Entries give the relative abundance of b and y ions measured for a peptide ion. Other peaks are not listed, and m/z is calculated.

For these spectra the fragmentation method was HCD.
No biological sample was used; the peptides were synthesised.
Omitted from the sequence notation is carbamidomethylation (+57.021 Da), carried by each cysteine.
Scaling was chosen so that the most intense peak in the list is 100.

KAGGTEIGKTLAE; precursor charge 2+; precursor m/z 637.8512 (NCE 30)
(148.060 47)[y1]  (200.139 39)[b2]  (219.098 88)[y2]  (257.161 10)[b3]  (314.182 10)[b4]
(332.182 20)[y3]  (415.230 20)[b5]  (421.740 12)[b9 2+]  (433.229 16)[y4]  (472.264 63)[b10 2+]
(481.264 2)[y9 2+]  (528.806 100)[b11 2+]  (544.273 51)[b6]  (561.324 12)[y5]  (564.325 90)[b12 2+]
(618.346 53)[y6]  (657.357 96)[b7]  (714.378 39)[b8]  (842.473 76)[b9]  (860.472 12)[y8]
(943.521 24)[b10]  (961.520 8)[y9]  (1018.542 6)[y10]  (1056.605 14)[b11]  (1075.563 39)[y11]
(1127.642 4)[b12]  (1146.600 41)[y12]

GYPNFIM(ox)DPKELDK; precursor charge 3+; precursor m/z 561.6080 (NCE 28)
(147.113 11)[y1]  (221.092 13)[b2]  (262.140 3)[y2]  (365.211 82)[y6 2+]  (375.224 3)[y3]
(496.242 5)[y8 2+]  (504.266 3)[y4]  (552.784 13)[y9 2+]  (626.318 26)[y10 2+]  (683.340 29)[y11 2+]
(729.414 13)[y6]  (731.866 100)[y12 2+]  (991.477 5)[y8]

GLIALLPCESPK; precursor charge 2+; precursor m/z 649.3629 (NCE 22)
(171.113 4)[b2]  (244.166 3)[y2]  (284.197 21)[b3]  (331.198 3)[y3]  (355.234 32)[b4]
(468.318 42)[b5]  (472.250 1)[y8 2+]  (507.768 2)[y9 2+]  (564.310 12)[y10 2+]  (581.402 36)[b6]
(717.324 100)[y6]  (830.408 46)[y7]  (943.492 29)[y8]  (967.528 1)[b9]  (1014.529 29)[y9]
(1054.560 2)[b10]  (1127.613 2)[y10]

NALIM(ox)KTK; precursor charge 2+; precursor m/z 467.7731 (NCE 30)
(147.113 20)[y1]  (186.087 83)[b2]  (248.160 12)[y2]  (299.171 54)[b3]  (318.691 6)[y5 2+]
(375.233 33)[y6 2+]  (376.255 17)[y3]  (410.752 40)[y7 2+]  (412.255 3)[b4]  (523.291 44)[y4]
(636.375 100)[y5]  (749.459 100)[y6]  (788.433 5)[b7]  (820.496 14)[y7]

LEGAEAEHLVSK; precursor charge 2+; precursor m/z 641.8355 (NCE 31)
(147.113 14)[y1]  (234.145 46)[y2]  (243.134 52)[b2]  (300.155 32)[b3]  (333.213 30)[y3]
(371.193 7)[b4]  (446.297 10)[y4]  (492.261 7)[y9 2+]  (520.772 47)[y10 2+]  (583.356 14)[y5]
(585.293 27)[y11 2+]  (712.399 17)[y6]  (783.436 34)[y7]  (837.374 19)[b8]  (912.479 32)[y8]
(950.458 16)[b9]  (983.516 11)[y9]  (1040.537 100)[y10]  (1049.526 14)[b10]  (1136.558 5)[b11]
(1169.580 16)[y11]

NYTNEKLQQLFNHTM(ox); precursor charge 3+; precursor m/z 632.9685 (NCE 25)
(166.053 32)[y1]  (267.101 5)[y2]  (278.114 22)[b2]  (379.161 4)[b3]  (389.681 2)[y6 2+]
(404.160 3)[y3]  (496.246 1)[b8 2+]  (518.203 7)[y4]  (560.275 2)[b9 2+]  (616.817 1)[b10 2+]
(638.329 5)[y10 2+]  (665.271 19)[y5]  (702.851 6)[y11 2+]  (759.872 26)[y12 2+]  (810.396 100)[y13 2+]
(815.902 2)[b13 2+]  (863.426 1)[b7]  (891.928 4)[y14 2+]  (906.414 6)[y7]  (1034.472 3)[y8]
(1147.556 2)[y9]

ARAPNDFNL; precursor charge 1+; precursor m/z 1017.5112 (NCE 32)
(228.146 8)[b2]  (299.183 11)[b3]  (510.278 4)[b5]  (625.305 100)[b6]  (719.336 16)[y6]
(772.374 4)[b7]  (790.373 9)[y7]  (886.417 6)[b8]

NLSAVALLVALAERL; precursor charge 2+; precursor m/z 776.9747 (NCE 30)
(132.102 15)[y1]  (228.134 34)[b2]  (288.203 14)[y2]  (315.166 13)[b3]  (386.203 17)[b4]
(417.246 12)[y3]  (485.272 13)[b5]  (488.283 36)[y4]  (556.309 13)[b6]  (601.367 36)[y5]
(669.393 13)[b7]  (672.404 53)[y6]  (771.472 70)[y7]  (782.477 11)[b8]  (881.545 5)[b9]
(884.556 64)[y8]  (997.640 58)[y9]  (1068.678 100)[y10]  (1167.746 40)[y11]  (1238.783 24)[y12]
(1325.815 47)[y13]

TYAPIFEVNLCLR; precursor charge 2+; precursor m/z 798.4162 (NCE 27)
(175.119 5)[y1]  (265.118 40)[b2]  (288.203 2)[y2]  (336.155 17)[b3]  (433.208 3)[b4]
(448.234 6)[y3]  (525.774 2)[y8 2+]  (546.292 3)[b5]  (561.318 4)[y4]  (582.316 2)[y9 2+]
(630.842 100)[y10 2+]  (666.361 40)[y11 2+]  (675.361 18)[y5]  (693.361 2)[b6]  (774.429 18)[y6]
(822.403 1)[b7]  (903.472 23)[y7]  (1050.540 54)[y8]  (1163.624 10)[y9]  (1260.677 54)[y10]
(1331.714 13)[y11]

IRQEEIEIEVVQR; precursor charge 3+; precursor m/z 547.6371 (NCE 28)
(175.119 11)[y1]  (201.627 2)[y3 2+]  (251.161 3)[y4 2+]  (270.192 2)[b2]  (303.178 18)[y2]
(315.682 1)[y5 2+]  (328.672 11)[b5 2+]  (372.224 10)[y6 2+]  (385.214 9)[b6 2+]  (398.251 1)[b3]
(402.246 48)[y3]  (449.735 20)[b7 2+]  (501.314 71)[y4]  (506.277 9)[b8 2+]  (527.294 7)[b4]
(570.798 8)[b9 2+]  (620.333 2)[b10 2+]  (630.357 100)[y5]  (656.336 65)[b5]  (743.441 49)[y6]
(769.420 42)[b6]  (872.484 23)[y7]  (898.463 96)[b7]  (985.568 2)[y8]  (1011.547 13)[b8]
(1140.589 12)[b9]  (1239.658 2)[b10]

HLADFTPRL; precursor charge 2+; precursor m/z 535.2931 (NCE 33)
(132.102 9)[y1]  (251.150 60)[b2]  (322.187 4)[b3]  (385.256 6)[y3]  (437.214 7)[b4]
(469.746 7)[b8 2+]  (486.303 4)[y4]  (584.283 2)[b5]  (633.372 36)[y5]  (685.330 3)[b6]
(748.399 15)[y6]  (819.436 100)[y7]  (932.520 43)[y8]  (938.484 2)[b8]

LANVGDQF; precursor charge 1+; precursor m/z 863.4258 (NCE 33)
(185.128 21)[b2]  (294.145 13)[y2]  (299.171 100)[b3]  (398.240 17)[b4]  (409.172 2)[y3]
(455.261 5)[b5]  (466.193 3)[y4]  (565.262 12)[y5]  (570.288 10)[b6]  (679.305 3)[y6]
(698.347 7)[b7]